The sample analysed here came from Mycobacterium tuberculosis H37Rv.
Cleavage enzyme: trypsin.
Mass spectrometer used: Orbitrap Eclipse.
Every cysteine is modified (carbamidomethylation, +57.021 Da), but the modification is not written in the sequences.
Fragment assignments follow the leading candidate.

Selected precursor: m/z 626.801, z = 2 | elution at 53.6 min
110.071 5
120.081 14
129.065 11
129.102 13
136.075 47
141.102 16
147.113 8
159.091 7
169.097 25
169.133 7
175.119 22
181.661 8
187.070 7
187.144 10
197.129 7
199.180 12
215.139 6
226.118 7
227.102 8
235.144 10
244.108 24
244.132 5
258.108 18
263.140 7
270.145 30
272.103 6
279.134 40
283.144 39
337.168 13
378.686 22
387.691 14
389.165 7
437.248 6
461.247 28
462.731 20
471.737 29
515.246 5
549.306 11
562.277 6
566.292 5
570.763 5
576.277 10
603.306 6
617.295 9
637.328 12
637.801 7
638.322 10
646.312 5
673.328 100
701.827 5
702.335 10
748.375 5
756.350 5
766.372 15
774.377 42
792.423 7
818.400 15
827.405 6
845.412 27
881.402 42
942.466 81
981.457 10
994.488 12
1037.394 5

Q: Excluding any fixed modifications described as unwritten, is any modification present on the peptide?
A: No, there is none to report.

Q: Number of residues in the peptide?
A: Residues: 12.

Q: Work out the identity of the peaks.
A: 673.328 is y(7); 942.466 is y(10); 136.075 is immonium Y; 774.377 is y(8); 283.144 is a(2); 270.145 is internal PAT; 471.737 is y(10)²⁺; 461.247 is y(5); 845.412 is y(9); 169.097 is internal PA; 175.119 is y(1); 378.686 is y(8)-H2O²⁺; 462.731 is y(10)-H2O²⁺; 141.102 is internal PA-CO; 387.691 is y(8)²⁺; 120.081 is immonium F; 337.168 is y(7)²⁺; 129.065 is internal AG; 576.277 is y(6); 827.405 is y(9)-H2O

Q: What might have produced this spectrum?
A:
  YFPATPDSAAGR (firm)

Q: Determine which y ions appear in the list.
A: y1, y5, y6, y7, y8, y9 and y10.

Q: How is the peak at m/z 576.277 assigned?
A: The annotation at m/z 576.277 is y(6), which stands for the last 6 residues (DSAAGR), charge 1+.